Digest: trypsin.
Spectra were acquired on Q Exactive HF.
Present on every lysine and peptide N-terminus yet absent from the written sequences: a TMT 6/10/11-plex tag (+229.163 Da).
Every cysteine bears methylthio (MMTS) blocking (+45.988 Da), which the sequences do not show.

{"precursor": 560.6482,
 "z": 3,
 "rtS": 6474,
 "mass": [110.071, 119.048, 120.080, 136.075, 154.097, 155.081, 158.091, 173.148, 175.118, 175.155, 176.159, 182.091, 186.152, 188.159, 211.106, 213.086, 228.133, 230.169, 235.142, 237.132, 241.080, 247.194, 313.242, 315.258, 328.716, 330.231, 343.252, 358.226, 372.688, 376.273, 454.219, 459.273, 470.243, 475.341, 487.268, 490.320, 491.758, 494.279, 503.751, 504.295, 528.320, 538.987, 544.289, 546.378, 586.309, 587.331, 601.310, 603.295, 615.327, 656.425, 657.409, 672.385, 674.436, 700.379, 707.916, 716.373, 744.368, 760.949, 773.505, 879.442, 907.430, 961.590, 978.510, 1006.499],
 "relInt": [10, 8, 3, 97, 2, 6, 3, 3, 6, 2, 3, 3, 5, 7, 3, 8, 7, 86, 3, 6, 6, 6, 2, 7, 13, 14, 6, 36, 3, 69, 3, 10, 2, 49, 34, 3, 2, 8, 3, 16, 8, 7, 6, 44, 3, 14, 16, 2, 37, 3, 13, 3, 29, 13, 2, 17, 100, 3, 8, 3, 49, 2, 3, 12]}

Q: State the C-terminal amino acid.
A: That is lysine (K).

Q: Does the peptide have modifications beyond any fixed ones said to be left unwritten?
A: Modifications to report: none.

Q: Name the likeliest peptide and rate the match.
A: QEQEYVQAVK
Chance of being right: 99%

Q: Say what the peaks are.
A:
  744.368 b4
  136.075 Imm-Y
  230.169 tag ion
  376.273 y1
  475.341 y2
  907.430 b5
  546.378 y3
  615.327 b3
  358.226 b1
  487.268 b2
  674.436 y4
  716.373 a4
  330.231 a1
  587.331 a3
  657.409 y4-NH3
  1006.499 b6
  459.273 a2
  773.505 y5
  228.133 int(VQ)
  656.425 y4-H2O
  978.510 a6
  470.243 b2-NH3

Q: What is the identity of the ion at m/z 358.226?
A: At m/z 358.226 the ion is b1, which denotes the first residue (Q), charge 1+.